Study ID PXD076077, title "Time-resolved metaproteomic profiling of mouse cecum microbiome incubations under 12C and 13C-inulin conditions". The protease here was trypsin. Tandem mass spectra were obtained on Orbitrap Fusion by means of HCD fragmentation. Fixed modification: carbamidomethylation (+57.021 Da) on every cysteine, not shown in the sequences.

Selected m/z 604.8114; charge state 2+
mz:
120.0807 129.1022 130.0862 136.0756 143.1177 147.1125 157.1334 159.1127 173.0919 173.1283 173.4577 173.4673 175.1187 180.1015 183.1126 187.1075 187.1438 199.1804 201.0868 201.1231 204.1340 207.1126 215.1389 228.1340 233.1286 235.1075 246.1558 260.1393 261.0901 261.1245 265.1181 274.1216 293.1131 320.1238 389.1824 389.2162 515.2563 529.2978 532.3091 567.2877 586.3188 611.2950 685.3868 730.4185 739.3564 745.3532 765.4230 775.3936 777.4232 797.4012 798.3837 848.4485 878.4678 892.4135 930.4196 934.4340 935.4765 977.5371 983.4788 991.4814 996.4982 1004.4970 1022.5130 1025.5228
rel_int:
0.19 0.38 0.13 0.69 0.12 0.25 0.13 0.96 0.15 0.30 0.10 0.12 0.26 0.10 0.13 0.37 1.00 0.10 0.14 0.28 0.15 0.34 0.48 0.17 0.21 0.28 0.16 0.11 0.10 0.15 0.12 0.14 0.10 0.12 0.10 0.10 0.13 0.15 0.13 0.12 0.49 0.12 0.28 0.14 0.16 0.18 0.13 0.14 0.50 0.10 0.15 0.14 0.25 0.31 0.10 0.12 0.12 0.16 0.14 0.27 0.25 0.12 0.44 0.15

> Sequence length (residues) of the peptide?
12 residues.

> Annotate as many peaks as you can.
* 159.11 = a2
* 136.08 = immonium Y
* 586.32 = y6
* 1022.51 = y10
* 129.10 = y1-H2O
* 187.11 = b2
* 685.39 = y7
* 147.11 = y1
* 529.30 = y5
* 204.13 = y2
* 848.45 = y8
* 130.09 = y1-NH3
* 1004.50 = y10-H2O
* 935.48 = y9

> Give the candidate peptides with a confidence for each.
- SVSSYVGPLDGK: 99%

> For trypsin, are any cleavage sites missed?
No missed cleavages.